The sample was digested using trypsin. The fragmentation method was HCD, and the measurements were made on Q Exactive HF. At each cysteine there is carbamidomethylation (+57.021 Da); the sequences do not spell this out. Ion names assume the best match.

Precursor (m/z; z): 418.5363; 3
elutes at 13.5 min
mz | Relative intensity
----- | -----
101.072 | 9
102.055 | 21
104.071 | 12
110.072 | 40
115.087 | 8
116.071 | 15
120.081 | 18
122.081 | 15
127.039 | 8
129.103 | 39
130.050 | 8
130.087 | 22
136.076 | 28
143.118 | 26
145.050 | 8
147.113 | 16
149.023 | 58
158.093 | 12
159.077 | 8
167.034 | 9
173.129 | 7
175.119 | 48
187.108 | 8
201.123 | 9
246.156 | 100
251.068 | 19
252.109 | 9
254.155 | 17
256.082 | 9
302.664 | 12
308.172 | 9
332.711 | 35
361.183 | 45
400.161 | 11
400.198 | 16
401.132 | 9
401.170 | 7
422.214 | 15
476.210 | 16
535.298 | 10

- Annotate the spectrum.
  175.119 y(1), 246.156 y(2), 361.183 y(3), 476.210 y(4), 308.172 b(3), 422.214 b(4), 535.298 b(5), 158.093 y(1)-NH3, 143.118 a(2), 252.109 int(HN), 102.055 E immonium, 110.072 H immonium

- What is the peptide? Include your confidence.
  GIHNLNEDN(+0.98)AR (confident)